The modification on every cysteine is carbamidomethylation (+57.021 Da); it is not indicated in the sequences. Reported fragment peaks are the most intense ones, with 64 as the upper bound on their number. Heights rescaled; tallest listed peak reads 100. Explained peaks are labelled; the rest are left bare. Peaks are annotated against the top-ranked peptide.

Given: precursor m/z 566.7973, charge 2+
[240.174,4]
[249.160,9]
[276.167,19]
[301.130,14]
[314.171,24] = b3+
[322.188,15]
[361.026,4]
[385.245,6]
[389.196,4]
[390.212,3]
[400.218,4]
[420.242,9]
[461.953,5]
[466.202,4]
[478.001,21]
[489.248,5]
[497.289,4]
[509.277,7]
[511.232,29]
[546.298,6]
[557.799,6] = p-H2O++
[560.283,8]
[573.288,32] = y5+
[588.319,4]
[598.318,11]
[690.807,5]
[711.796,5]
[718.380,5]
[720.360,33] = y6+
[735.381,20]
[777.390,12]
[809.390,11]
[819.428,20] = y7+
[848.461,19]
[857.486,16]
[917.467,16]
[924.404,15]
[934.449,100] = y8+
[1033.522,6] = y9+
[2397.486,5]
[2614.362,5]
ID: VVDVFPAEEK
Conf.: high
Competing matches: none in contention
Modifications: none; Elemental formula: C52H81N11O17; Theoretical neutral mass: 1131.5812 Da; Precursor mass error: -1.0 ppm; Source protein: Type IV pilus retractation ATPase PilT (pilT, P24559); Location: 240-249; Protein's organism: Pseudomonas aeruginosa; Order not fixed by the main ion series: P6-K10

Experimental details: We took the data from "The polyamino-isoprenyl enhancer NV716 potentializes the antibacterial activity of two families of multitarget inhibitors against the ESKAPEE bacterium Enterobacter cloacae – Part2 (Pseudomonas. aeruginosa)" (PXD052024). Origin (species): Pseudomonas aeruginosa BWHPSA046. Sample conditions: strain: PAO1; material: total cell lysate; extract: streptavidin enrichment of desthiobiotin-clicked proteins. The digestion used trypsin. Instrument of acquisition: Q Exactive Plus. Peaks come from MaxQuant's processed lists, in which most multiply charged fragments are given as 1+.